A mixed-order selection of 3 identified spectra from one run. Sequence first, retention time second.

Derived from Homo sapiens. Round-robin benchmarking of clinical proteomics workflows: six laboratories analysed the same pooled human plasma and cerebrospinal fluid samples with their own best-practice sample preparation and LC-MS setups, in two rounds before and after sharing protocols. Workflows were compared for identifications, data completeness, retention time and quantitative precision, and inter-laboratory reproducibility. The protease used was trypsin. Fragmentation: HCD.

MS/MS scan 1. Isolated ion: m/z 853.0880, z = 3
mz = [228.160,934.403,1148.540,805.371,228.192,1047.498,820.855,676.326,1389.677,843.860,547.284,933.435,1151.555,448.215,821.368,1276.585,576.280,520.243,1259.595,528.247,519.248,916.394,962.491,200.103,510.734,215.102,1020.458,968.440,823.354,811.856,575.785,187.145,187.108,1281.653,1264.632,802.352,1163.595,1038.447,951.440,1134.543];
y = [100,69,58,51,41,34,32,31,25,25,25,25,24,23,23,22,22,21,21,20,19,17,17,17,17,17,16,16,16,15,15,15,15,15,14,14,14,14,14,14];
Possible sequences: {"QALNEHFQSILQTLEEQ[Deamidated]VSGER": "99%"}
Peak labels: 187.108 internal VS, 200.103 b2, 448.215 y4, 519.248 b9-H2O^2+, 528.247 b9^2+, 547.284 y5, 575.785 b10-H2O^2+, 576.280 b10-NH3^2+, 676.326 y6, 805.371 y7, 916.394 y8-H2O, 934.403 y8, 951.440 b8-NH3, 968.440 b8, 1038.447 b9-NH3, 1047.498 y9, 1148.540 y10, 1151.555 b10-NH3, 1259.595 y11-NH3, 1264.632 b11-NH3, 1276.585 y11, 1281.653 b11, 1389.677 y12
Elution time: 70.9 minutes

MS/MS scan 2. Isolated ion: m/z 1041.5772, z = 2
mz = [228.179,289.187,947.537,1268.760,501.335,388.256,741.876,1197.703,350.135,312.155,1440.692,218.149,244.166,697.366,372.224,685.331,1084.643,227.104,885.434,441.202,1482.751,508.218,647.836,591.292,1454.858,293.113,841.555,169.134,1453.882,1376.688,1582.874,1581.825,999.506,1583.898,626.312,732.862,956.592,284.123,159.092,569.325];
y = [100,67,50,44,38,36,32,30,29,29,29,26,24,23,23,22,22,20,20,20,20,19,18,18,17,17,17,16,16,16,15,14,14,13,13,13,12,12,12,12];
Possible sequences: {"TSPVDEK[Carbamidomethyl]ALQDQLVLVAAK": "90%"}
Peak labels: 218.149 y2, 289.187 y3, 312.155 internal PVD, 388.256 y4, 441.202 internal PVDE, 501.335 y5, 626.312 internal PVDEK[Carbamidomethyl], 685.331 b12^2+, 732.862 b13-H2O^2+, 741.876 b13^2+, 841.555 y8, 885.434 b8, 947.537 y17^2+, 956.592 y9, 1084.643 y10, 1197.703 y11, 1268.760 y12, 1453.882 y13, 1482.751 b13, 1581.825 b14
Elution time: 57.4 minutes

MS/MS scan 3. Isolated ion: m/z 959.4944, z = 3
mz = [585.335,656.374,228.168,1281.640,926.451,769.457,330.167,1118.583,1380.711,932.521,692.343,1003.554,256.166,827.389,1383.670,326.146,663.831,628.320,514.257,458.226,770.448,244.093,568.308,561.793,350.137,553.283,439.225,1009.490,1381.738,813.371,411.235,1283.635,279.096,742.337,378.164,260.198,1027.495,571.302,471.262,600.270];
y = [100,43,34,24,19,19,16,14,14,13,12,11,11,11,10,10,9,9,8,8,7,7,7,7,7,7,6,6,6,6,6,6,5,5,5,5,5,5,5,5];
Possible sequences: {"AIAANEADAVTLDAGLVYDAYLAPNNLK": "99%"}
Peak labels: 228.168 a3, 244.093 internal NE, 256.166 b3, 260.198 y2, 279.096 internal YD, 326.146 internal PNN, 330.167 internal TLD, 350.137 internal YDA, 378.164 internal VYD, 471.262 y4-NH3, 568.308 y5-NH3, 585.335 y5, 656.374 y6, 769.457 y7, 827.389 b9, 926.451 b10, 932.521 y8, 1003.554 y9, 1009.490 b11-H2O, 1027.495 b11, 1118.583 y10, 1281.640 y11, 1380.711 y12, 1383.670 b15
Elution time: 80.6 minutes